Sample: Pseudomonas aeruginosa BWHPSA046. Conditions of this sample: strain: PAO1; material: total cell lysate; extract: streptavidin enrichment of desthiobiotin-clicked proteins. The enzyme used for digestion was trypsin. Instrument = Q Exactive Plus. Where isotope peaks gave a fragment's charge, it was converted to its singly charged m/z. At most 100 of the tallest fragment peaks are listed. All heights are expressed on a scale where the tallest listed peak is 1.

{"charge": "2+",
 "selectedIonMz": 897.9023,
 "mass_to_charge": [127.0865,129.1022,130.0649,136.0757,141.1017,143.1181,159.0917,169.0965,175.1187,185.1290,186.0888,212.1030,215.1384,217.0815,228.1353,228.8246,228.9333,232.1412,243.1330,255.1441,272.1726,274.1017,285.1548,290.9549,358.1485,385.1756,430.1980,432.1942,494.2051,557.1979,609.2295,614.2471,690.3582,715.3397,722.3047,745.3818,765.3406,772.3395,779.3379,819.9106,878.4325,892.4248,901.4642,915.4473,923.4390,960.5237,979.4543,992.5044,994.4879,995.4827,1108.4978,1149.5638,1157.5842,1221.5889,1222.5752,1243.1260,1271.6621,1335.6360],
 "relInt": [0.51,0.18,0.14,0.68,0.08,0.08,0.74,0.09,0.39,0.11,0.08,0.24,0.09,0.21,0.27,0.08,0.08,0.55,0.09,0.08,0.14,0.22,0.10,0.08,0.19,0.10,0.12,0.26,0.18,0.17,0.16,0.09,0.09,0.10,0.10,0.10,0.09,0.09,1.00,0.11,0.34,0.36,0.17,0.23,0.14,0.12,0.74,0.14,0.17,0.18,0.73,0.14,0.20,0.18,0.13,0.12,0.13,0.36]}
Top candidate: SEGWNLESLGLDM(ox)N(deam)GR
How sure: near certain
PTMs: oxidation on M13 and deamidation on N14 | Molecular formula: C74H115N21O29S | Precursor error: +0.6 ppm | Intensity explained: 53% | Protein match: Dihydrolipoyl dehydrogenase (lpdV, Q9I1L9) | Position in protein: 276-291
Identified fragments: 159.0917 -> imm. W | 175.1187 -> y1 | 215.1384 -> LE-CO internal | 217.0815 -> b2 | 228.1353 -> NL internal | 232.1412 -> y2 | 243.1330 -> LE internal | 274.1017 -> b3 | 494.2051 -> y4 | 557.1979 -> b5-NH3 | 609.2295 -> y5 | 715.3397 -> y7-CH4SO | 722.3047 -> y6 | 779.3379 -> y7 | 892.4248 -> y8 | 979.4543 -> y9 | 1108.4978 -> y10 | 1157.5842 -> y11-CH4SO | 1221.5889 -> y11 | 1335.6360 -> y12